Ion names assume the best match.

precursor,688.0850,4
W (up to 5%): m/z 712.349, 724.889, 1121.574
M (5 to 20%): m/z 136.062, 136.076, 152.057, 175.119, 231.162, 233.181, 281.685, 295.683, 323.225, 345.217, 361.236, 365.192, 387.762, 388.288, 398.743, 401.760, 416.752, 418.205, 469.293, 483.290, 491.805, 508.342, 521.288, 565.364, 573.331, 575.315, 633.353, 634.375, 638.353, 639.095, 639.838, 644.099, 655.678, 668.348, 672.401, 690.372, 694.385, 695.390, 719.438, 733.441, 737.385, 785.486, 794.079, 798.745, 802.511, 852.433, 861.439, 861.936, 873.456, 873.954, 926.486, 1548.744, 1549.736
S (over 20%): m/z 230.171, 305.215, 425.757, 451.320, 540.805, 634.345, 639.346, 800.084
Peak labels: {"451.320": "y1+ +K[TMTpro]", "508.342": "y2+ +G", "565.364": "y3+ +G", "361.236": "y4++ +R", "425.757": "y5++ +E", "231.162": "b1++ +[TMTpro]-R", "295.683": "b2++ +E", "345.217": "b3++ +V", "802.511": "b4+ +L", "401.760": "b4++", "483.290": "b5++ +Y", "540.805": "b6++ +D", "416.752": "y5-H2O++", "638.353": "y10-H3PO4++", "573.331": "b2-NH3+", "672.401": "b3-NH3+", "785.486": "b4-NH3+", "575.315": "b7-H3PO4++", "639.838": "b8-H3PO4++", "668.348": "b9-H3PO4++", "724.889": "b10-H3PO4++", "136.076": "Y immonium", "305.215": "tag ion"}
Matches:
1. [TMTpro]-REVLYDS[Phospho]EGLS[Phospho]ADERGGK[TMTpro] (99%)
Molecular formula: C98[13C]14H185N27[15N]4O44P2 | Mass error: +3.3 ppm | Share of listed intensity explained: 45% | Observed mass: 2748.311 Da | Stretches of unproven order: S7-D13

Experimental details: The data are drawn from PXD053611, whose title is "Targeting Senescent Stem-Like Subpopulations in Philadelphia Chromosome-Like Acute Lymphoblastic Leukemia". Derived from Mus musculus. The sample: run type: fraction series; material: leukemia cells from xenograft; health: CRLF2-rearranged Ph-like B-cell acute lymphoblastic leukemia; treatment: ruxolitinib in vivo; extract: TiO2 phosphopeptide enrichment; mixed channels: ruxolitinib 0, 3, 7, 28, 56 days in two xenograft models; fraction: 12. Proteins were proteolysed with trypsin. These are HCD spectra acquired on Q Exactive HF.